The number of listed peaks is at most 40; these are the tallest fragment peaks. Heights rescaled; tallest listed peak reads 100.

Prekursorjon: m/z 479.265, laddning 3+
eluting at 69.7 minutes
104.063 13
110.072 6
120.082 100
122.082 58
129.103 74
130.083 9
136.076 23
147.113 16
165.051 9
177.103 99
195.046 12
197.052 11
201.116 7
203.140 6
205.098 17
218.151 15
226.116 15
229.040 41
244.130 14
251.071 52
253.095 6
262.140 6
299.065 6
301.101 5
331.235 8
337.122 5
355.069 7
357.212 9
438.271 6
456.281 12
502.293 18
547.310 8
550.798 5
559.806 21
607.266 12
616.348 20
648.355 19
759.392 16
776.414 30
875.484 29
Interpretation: GFLDKVQTSEIAK (prob. 99%)
Matched intensity: 63%
Backbone bonds with an ion: 10 of 12
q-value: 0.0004
Observed mass: 1434.773 Da
Residues the ladder does not order: G1-F2, S9-E10
Fragment assignments: y1 147.11 | y2 218.15 | y3 331.24 | y5 547.31 | y6 648.36 | y7 776.41 | y8 875.48 | y9 2+ 502.29 | y10 2+ 559.81 | y11 2+ 616.35 | b2 205.10 | y1-H2O 129.10 | y7-NH3 759.39 | y10-H2O 2+ 550.80 | a2 177.10 | internal DK 244.13 | internal LDK 357.21 | internal LDKV 456.28 | imm(F) 120.08

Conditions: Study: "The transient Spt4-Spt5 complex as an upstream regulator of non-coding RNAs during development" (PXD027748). Sampled organism(s): Paramecium tetraurelia. Experimental condition: material: whole-cell extract; time: beginning of sexual cycle (meiosis); medium: WGP medium, then starved; extract: anti-FLAG immunoprecipitate. The peptides result from digestion with trypsin. The instrument in this experiment was Q Exactive.